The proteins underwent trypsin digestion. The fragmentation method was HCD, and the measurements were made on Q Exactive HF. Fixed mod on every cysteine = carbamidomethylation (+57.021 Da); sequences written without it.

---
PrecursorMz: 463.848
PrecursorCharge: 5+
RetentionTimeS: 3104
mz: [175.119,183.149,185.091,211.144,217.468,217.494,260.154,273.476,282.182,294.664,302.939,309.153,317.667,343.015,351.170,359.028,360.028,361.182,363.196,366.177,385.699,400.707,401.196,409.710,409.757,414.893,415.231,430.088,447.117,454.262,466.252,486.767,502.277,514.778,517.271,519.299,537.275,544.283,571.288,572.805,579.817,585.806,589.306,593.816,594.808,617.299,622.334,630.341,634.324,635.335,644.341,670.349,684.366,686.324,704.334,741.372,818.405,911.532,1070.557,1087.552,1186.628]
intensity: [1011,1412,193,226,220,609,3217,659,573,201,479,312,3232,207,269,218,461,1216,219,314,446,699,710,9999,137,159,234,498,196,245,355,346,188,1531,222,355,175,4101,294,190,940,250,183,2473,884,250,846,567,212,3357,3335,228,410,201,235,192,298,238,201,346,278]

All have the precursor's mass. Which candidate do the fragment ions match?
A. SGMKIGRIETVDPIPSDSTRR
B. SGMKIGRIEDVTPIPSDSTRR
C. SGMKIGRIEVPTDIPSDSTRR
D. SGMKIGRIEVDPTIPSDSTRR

Answer: B
The b and y ions that match come to 15 for A, 17 for B, 12 for C and 14 for D.

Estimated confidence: high, 99%
Assigned peaks: y1 175.119, int. PI-CO 183.149, int. PS 185.091, int. PI 211.144, y4(2+) 260.154, y7(3+) 273.476, y5-NH3(2+) 309.153, y5(2+) 317.667, y6(2+) 361.182, y7-H2O(2+) 400.707, y7-NH3(2+) 401.196, y7(2+) 409.710, y8(2+) 466.252, b9(2+) 486.767, y4-NH3 502.277, y9(2+) 514.778, y4 519.299, b10(2+) 544.283, b11(2+) 593.816, y5-NH3 617.299, y5 634.324, b12-H2O(2+) 635.335, b12(2+) 644.341, y6-NH3 704.334, y7 818.405, b10 1087.552, b11 1186.628